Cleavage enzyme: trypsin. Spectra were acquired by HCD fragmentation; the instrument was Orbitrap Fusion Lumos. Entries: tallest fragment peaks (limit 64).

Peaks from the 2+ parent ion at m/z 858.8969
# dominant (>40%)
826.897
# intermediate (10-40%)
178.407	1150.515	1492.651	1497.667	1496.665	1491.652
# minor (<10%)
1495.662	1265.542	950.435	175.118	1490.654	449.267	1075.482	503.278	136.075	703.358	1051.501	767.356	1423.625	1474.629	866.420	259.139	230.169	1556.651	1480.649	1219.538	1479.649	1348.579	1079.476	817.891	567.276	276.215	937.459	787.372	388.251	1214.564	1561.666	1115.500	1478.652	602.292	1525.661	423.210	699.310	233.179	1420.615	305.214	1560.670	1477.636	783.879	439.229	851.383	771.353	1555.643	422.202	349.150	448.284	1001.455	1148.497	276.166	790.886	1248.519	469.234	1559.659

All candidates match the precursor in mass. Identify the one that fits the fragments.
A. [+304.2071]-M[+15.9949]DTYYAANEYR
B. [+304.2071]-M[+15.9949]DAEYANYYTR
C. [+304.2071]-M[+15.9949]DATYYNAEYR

B, sequence [+304.2071]-M[+15.9949]DAEYANYYTR.

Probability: 0.99
Assigned peaks: imm(Y) = 136.075 | y1 = 175.118 | y2-NH3 = 259.139 | y2 = 276.166 | tag ion = 305.214 | YAN internal = 349.150 | y3-NH3 = 422.202 | y3 = 439.229 | b2-CH4SO = 503.278 | b2 = 567.276 | y4 = 602.292 | y5-NH3 = 699.310 | b4-CH4SO = 703.358 | b4 = 767.356 | y6 = 787.372 | precursor-CH4SO 2+ = 826.897 | b5-CH4SO = 866.420 | b6-CH4SO = 937.459 | y7 = 950.435 | b6 = 1001.455 | b7-CH4SO = 1051.501 | y8 = 1079.476 | b7 = 1115.500 | y9 = 1150.515 | b8-CH4SO = 1214.564 | y10-NH3 = 1248.519 | y10 = 1265.542 | b9-H2O = 1423.625